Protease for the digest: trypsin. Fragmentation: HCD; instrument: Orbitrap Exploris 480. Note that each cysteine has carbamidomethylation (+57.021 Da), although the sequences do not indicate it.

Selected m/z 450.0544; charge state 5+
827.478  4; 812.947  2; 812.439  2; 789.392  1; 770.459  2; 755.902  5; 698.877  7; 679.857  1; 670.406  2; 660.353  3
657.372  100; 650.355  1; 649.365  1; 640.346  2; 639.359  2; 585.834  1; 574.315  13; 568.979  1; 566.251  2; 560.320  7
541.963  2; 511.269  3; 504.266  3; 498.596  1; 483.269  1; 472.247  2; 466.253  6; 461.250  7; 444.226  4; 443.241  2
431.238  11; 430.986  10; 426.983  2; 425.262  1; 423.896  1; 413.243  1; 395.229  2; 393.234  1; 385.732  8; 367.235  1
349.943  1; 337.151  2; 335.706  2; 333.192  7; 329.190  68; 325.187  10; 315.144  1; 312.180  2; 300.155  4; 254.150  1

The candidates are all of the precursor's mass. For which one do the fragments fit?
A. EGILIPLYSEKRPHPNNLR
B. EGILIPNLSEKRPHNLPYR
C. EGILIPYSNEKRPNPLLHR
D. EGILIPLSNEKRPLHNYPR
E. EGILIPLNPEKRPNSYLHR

Which one? E, EGILIPLNPEKRPNSYLHR.

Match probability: 0.99
Peak assignments: 574.315 (y14³⁺); 698.877 (y11²⁺); 466.253 (y11³⁺); 755.902 (y12²⁺); 300.155 (b3); 504.266 (y12³⁺); 812.947 (y13²⁺ iso1); 395.229 (b4-H2O); 812.439 (y13²⁺); 312.180 (y2); 541.963 (y13³⁺); 789.392 (y6); 413.243 (b4); 585.834 (y9²⁺); 650.355 (y10²⁺); 425.262 (y3)
Looks chimeric with: AGLPVQWK/2 at m/z 449.76, with 333.192 (y2); 461.250 (y3); 560.320 (y4); 657.372 (y5); 770.459 (y6); 827.478 (y7)